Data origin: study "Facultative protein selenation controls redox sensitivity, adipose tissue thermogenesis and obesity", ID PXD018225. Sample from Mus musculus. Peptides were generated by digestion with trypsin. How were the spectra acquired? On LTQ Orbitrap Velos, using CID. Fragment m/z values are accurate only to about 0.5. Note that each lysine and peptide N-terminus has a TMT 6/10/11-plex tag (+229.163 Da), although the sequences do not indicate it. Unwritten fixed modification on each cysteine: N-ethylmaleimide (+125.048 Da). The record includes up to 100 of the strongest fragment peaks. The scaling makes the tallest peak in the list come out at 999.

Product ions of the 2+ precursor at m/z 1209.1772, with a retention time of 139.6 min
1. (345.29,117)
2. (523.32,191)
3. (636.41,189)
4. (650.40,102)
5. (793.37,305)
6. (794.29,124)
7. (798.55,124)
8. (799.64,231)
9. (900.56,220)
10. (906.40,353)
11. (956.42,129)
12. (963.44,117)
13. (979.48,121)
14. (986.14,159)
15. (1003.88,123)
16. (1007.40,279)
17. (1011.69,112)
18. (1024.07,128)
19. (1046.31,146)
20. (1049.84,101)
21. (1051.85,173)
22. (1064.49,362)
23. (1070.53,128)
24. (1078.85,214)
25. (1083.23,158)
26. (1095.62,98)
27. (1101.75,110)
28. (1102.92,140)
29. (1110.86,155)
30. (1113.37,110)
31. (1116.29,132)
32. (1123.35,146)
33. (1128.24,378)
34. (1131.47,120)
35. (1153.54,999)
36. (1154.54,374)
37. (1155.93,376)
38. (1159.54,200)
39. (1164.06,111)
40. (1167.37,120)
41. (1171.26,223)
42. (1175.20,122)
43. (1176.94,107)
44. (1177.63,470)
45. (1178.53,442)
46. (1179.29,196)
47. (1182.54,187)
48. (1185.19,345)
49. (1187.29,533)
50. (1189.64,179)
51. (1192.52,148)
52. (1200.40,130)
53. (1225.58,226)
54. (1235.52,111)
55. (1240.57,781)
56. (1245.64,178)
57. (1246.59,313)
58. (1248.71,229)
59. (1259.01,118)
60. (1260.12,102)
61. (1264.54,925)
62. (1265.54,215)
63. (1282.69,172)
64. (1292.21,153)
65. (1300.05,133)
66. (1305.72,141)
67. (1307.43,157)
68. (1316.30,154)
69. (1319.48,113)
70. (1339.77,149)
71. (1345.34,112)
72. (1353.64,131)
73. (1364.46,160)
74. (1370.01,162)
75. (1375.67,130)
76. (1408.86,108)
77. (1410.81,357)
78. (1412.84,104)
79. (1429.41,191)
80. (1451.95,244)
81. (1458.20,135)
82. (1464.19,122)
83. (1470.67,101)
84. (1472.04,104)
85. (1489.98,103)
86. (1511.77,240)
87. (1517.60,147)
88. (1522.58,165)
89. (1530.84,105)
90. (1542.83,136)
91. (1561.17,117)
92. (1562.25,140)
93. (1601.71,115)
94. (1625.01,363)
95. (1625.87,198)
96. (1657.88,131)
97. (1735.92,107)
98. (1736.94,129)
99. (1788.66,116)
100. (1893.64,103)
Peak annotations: y2+ = 523.32 | y3+ = 636.41 | y4+ = 799.64 | y5+ = 900.56 | y8+ = 1153.54 | y9+ = 1240.57 | y10+ = 1353.64 | y11+ = 1410.81 | y12+ = 1511.77 | y13+ = 1625.01 | b1+ = 345.29 | b5+ = 793.37 | b6+ = 906.40 | b7+ = 1007.40 | b8+ = 1064.49 | b9+ = 1177.63 | b10+ = 1264.54 | b13+ = 1517.60 | y14-H2O+ = 1735.92 | y14-NH3+ = 1736.94 | b9-H2O+ = 1159.54 | b10-H2O+ = 1246.59 | b14-NH3+ = 1601.71 | a7+ = 979.48 | p-H2O++ = 1200.40 | b5+ 13C = 794.29 | y8+ 13C = 1154.54 | b9+ 13C = 1178.53 | b10+ 13C = 1265.54 | y13+ 13C = 1625.87
Top hit: N[Deamidated]TFAEITGLSPGVTYLFK (0.98)
Formula: C108[13C]8H179N21[15N]2O32
Calculated monoisotopic mass: 2416.3296 Da
Precursor mass error: +4.3 ppm
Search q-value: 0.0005
From protein: Fibronectin (Fn1, P11276)
Protein positions: 958-975
Species: Mus musculus
Measured neutral mass: 2416.340 Da